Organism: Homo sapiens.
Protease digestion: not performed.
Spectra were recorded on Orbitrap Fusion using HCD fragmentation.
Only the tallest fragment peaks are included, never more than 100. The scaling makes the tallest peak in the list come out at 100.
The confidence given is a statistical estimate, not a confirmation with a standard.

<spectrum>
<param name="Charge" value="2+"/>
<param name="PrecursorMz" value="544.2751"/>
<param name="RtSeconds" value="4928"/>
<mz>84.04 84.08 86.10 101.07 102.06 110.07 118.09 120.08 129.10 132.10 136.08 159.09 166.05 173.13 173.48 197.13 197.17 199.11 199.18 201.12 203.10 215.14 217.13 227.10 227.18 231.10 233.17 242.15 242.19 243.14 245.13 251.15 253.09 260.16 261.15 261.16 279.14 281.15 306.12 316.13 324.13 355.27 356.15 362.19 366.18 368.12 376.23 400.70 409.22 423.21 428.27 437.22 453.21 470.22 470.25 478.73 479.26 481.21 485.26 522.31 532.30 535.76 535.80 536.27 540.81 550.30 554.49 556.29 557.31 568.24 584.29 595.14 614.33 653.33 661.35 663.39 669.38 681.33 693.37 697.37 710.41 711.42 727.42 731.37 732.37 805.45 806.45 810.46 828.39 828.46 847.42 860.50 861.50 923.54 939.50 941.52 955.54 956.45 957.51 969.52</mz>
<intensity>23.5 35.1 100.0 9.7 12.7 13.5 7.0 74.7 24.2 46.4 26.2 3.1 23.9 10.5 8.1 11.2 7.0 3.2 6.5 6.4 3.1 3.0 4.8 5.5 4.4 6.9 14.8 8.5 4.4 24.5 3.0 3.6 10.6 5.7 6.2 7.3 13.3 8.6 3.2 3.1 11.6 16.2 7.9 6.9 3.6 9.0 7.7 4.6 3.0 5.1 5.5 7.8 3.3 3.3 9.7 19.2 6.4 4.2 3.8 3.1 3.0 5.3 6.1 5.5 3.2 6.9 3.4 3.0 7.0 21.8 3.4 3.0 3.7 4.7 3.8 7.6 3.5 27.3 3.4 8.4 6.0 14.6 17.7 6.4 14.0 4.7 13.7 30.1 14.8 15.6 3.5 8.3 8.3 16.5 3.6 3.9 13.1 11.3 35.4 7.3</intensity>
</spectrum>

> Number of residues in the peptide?
Residues: 9.

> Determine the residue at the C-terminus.
Leucine or isoleucine (L/I)

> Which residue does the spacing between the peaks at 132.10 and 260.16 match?
The observed gap, 128.06, agrees with the residue mass of glutamine (Q), 128.06.

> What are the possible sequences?
SLDHDIFQL
Confidence in the match: high

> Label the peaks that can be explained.
132.10 is y1 | 260.16 is y2 | 201.12 is b2 | 453.21 is b4 | 568.24 is b5 | 681.33 is b6 | 828.39 is b7 | 956.45 is b8 | 478.73 is b8++ | 242.15 is y2-H2O | 243.14 is y2-NH3 | 470.22 is b8-NH3++ | 173.13 is a2 | 653.33 is a6 | 535.76 is precursor-NH3++ | 366.18 is int LDH | 368.12 is int DHD | 481.21 is int LDHD | 84.04 is imm(Q-NH3) | 86.10 is imm(L/I) | 101.07 is imm(Q) | 110.07 is imm(H) | 120.08 is imm(F) | 536.27 is precursor-NH3++ M+1
Apparently also in the isolation window: KLWEGLTEL (2+), giving 242.19 is b2 | 261.15 is y2 | 362.19 is y3 | 428.27 is b3 | 532.30 is y5 | 557.31 is b4 | 614.33 is b5 | 661.35 is y6 | 727.42 is b6 | 828.46 is b7 | 847.42 is y7 | 957.51 is b8